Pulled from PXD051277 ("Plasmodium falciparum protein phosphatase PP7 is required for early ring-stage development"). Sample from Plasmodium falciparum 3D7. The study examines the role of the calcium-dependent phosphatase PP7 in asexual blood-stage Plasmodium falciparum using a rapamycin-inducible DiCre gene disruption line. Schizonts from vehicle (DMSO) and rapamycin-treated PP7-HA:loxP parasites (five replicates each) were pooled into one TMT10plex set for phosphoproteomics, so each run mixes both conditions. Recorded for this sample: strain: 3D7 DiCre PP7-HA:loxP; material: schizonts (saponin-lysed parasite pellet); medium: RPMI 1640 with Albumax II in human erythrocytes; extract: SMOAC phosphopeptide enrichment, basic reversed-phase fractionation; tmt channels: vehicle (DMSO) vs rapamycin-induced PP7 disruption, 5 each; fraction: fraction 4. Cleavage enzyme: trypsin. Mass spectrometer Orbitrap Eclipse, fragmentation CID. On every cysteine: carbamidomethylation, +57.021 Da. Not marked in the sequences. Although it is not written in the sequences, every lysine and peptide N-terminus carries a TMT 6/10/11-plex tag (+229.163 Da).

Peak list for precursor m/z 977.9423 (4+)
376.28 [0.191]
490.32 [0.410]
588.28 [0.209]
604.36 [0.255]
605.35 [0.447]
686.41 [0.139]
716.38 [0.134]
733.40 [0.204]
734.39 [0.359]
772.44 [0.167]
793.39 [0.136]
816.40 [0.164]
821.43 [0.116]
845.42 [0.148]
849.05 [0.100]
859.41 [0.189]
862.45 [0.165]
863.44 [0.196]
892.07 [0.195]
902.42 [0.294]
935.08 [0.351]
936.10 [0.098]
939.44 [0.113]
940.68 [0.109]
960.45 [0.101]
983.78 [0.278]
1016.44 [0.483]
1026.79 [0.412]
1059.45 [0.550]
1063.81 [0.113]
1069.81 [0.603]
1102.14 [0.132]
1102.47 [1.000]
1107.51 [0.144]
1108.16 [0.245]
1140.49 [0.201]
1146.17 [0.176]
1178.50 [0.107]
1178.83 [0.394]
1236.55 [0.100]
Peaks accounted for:
376.28 → y1
490.32 → y2
604.36 → y3
733.40 → y4
862.45 → y5
1146.17 → y22^3+
588.28 → b3
821.43 → b8^2+
849.05 → b15^3+
892.07 → b16^3+
935.08 → b17^3+
1016.44 → b19^3+
1059.45 → b20^3+
1102.47 → b21^3+
1140.49 → b22^3+
1178.50 → b23^3+
716.38 → y4-NH3
845.42 → y5-NH3
960.45 → y6-NH3
686.41 → b6-H3PO4^2+
772.44 → b8-H3PO4^2+
1178.83 → b23^3+ M+1
Call: NEDKKS(ph)GDEEEEEEEEEEDEENNK (near certain, 99%)
Modifications: phosphorylation on S6 | Molecular formula: C144[13C]16H251N34[15N]4O72P | Intensity explained: 58% | Backbone bonds with an ion: 11 of 23 | Observed mass: 3907.740 Da | Order taken from the database: N1-E2, K4-D8, E18-D19